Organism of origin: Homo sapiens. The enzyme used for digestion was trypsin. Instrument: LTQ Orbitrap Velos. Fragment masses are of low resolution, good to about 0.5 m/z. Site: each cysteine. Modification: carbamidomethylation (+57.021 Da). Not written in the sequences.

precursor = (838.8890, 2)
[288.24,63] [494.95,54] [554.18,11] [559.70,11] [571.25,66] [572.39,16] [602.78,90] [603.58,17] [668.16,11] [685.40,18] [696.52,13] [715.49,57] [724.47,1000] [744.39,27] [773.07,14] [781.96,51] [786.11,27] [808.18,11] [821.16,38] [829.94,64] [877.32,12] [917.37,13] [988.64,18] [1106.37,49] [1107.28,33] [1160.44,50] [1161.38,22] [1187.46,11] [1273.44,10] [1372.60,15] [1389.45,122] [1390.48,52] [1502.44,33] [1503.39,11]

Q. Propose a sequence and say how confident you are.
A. GGDGGESERFNPGELR
Certainty: 99%

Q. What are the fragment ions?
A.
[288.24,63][y2] [494.95,54][y8^2] [554.18,11][?] [559.70,11][?] [571.25,66][y5] [572.39,16][y5 13C] [602.78,90][y10^2] [603.58,17][?] [668.16,11][?] [685.40,18][?] [696.52,13][?] [715.49,57][y13-18^2] [724.47,1000][y13^2] [744.39,27][?] [773.07,14][?] [781.96,51][y14^2] [786.11,27][?] [808.18,11][?] [821.16,38][?] [829.94,64][p-18^2] [877.32,12][?] [917.37,13][?] [988.64,18][?] [1106.37,49][b11] [1107.28,33][b11 13C] [1160.44,50][?] [1161.38,22][?] [1187.46,11][?] [1273.44,10][?] [1372.60,15][?] [1389.45,122][b14] [1390.48,52][?] [1502.44,33][b15] [1503.39,11][b15 13C]

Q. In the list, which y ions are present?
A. y2, y5, y8, y10, y13 and y14.

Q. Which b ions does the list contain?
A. b11, b14 and b15.

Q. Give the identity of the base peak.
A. The ion observed at m/z 724.47 is y13^2. It represents the last 13 residues (GGESERFNPGELR), charge 2+.